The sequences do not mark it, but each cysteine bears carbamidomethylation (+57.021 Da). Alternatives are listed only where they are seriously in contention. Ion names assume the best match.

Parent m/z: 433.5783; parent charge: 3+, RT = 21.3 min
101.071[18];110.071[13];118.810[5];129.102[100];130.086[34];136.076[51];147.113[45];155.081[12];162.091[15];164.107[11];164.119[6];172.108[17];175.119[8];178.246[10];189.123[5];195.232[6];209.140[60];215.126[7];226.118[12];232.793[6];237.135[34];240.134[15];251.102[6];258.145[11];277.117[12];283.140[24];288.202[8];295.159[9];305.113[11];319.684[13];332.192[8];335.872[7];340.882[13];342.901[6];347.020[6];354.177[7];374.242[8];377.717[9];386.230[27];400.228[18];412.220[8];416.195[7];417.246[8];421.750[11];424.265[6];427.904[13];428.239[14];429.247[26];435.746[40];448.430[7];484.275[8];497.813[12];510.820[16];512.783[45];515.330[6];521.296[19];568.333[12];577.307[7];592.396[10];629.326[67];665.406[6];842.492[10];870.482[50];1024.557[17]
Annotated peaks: y(1) +K = 147.113; y(3) +GQ = 332.192; y(4) +P = 429.247; y(4)++ = 215.126; y(9)++ = 497.813; b(2) +[+26.0157]-YD = 305.113; b(4)++ +KR = 295.159; b(6)++ +PI = 400.228; b(7) +A = 870.482; b(7)++ = 435.746; b(8)++ +P = 484.275; b(9) +G = 1024.557; b(9)++ = 512.783; y(1)-H2O = 129.102; y(1)-NH3 = 130.086; y(2)-NH3 = 258.145; y(4)-NH3 = 412.220; a(1) = 162.091; a(2) = 277.117; a(7) = 842.492; p-NH3+++ = 427.904; internal-APG = 226.118; internal-PGQ = 283.140; internal-APGQ = 354.177; Imm-Q = 101.071; Imm-Y = 136.076; p-NH3+++ isotope = 428.239
Assignment: [+26.0157]-YDKRPIAPGQK
Estimated probability: 0.60
Competing matches: another sequence or form (0.40)
Measured neutral mass: 1297.713 Da

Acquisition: Taxon: Prevotella intermedia ATCC 25611 = DSM 20706. Sample details: strain: ATCC 25611. Proteins were subjected to digestion with trypsin. Data were collected on Orbitrap Fusion Lumos.